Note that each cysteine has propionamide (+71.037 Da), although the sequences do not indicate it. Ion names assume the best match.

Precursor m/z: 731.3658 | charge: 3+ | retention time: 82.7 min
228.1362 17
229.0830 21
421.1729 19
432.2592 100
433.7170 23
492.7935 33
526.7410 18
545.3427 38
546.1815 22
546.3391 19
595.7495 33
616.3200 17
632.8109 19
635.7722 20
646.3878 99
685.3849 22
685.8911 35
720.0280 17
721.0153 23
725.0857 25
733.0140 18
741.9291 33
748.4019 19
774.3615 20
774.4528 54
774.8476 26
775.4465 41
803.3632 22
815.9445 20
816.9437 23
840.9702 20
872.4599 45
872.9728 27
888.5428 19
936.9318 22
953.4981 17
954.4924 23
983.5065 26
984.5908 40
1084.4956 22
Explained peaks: 432.2592 [y4]; 545.3427 [y5 +L]; 646.3878 [y6 +T]; 774.4528 [y7 +Q]; 984.5908 [y9 +PL]; 492.7935 [y9++]; 685.3849 [y12++ +HFT]; 741.9291 [y13++ +I]; 595.7495 [b10-H2O++]; 685.8911 [y12++ 13C]
Plausible peptides:
- [Formyl]-ESGYNMIHFTPLQTLGLSR: 0.30
- ES[Formyl]GYNMIHFTPLQTLGLSR: 0.10
- something unlisted: 0.60
The site of the modification is ambiguous.

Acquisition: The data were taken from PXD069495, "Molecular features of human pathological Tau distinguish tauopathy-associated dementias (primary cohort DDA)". Sample species: Homo sapiens. Sample conditions: material: cerebral cortex; clinical group: chronic traumatic encephalopathy; extract: sarkosyl-insoluble fraction. Proteins were digested with trypsin. Measured on timsTOF Pro.